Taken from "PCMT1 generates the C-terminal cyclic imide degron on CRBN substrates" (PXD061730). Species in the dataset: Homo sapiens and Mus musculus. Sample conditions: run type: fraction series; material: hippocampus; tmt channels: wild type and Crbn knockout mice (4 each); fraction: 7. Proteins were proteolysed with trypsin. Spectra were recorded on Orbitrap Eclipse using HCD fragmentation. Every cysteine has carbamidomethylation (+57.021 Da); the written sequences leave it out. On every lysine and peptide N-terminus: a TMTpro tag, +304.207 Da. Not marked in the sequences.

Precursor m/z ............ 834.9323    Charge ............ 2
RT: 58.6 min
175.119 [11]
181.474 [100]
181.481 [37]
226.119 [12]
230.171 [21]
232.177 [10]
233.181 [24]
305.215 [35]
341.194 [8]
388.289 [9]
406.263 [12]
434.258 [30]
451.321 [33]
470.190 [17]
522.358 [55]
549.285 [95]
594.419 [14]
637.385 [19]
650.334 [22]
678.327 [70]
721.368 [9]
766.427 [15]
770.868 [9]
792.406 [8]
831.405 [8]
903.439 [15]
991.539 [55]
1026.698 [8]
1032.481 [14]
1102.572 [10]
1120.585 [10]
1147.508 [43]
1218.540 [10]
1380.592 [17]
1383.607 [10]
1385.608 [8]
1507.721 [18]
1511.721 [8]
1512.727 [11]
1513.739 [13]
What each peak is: 451.321 y1 +K, 522.358 y2 +A, 637.385 y3 +D, 766.427 y4 +E, 991.539 y6 +PQ, 1120.585 y7 +E, 434.258 b1 +E, 549.285 b2 +D, 678.327 b3 +E, 903.439 b5 +PQ, 1032.481 b6 +E, 1147.508 b7 +D, 1218.540 b8 +A, 1102.572 y7-H2O, 406.263 a1, 650.334 a3, 226.119 int PQ, 470.190 int DEPQ, 305.215 whole tag
Call: EDEPQEDAK
Probability correct: 0.99
Calculated monoisotopic mass: 1667.8499 Da
Matched intensity: 61%
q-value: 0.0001
Observed mass: 1667.850 Da